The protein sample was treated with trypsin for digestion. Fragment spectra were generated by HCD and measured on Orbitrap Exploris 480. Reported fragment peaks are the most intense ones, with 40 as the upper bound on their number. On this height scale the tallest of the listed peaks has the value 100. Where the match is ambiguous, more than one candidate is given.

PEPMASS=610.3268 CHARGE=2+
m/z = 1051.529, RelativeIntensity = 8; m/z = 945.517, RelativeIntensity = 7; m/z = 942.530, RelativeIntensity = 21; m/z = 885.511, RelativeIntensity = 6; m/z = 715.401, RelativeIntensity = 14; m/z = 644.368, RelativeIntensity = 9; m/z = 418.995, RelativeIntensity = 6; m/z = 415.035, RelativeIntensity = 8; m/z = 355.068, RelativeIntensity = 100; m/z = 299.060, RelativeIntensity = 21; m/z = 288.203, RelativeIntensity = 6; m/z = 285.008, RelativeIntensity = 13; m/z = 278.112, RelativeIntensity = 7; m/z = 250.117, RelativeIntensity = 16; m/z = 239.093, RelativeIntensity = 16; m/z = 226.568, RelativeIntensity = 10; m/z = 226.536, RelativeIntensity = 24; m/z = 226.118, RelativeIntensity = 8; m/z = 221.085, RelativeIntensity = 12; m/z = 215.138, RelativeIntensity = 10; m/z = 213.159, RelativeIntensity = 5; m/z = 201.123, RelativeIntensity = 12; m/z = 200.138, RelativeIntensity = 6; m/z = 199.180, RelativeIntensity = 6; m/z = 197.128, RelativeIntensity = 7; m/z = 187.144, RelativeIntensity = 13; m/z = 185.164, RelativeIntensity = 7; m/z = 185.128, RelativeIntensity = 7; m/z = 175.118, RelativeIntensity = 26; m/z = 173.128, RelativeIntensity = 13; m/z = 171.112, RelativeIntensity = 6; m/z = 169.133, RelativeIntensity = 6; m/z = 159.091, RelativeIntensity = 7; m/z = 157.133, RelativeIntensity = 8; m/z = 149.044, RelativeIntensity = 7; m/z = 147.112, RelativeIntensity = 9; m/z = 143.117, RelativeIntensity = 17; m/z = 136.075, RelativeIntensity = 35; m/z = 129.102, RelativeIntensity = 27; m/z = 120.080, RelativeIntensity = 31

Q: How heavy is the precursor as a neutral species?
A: 1218.639 Da, from (m/z − 1.00728) × 2.

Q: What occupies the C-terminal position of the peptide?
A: Residue: arginine (R).

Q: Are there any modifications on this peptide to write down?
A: None.

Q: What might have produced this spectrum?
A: NYGGLAGGIEIR, probability 0.99

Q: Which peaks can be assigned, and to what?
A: 136.075 = imm. Y, 175.118 = y1, 250.117 = a2, 278.112 = b2, 288.203 = y2, 644.368 = y6, 715.401 = y7, 885.511 = y9, 942.530 = y10

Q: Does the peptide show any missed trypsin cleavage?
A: The peptide contains none.

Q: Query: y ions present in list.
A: y1, y2, y6, y7, y9 and y10.

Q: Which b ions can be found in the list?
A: b2.

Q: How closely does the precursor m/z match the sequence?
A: By calculation the m/z is 610.3251, which means an error of +2.8 ppm.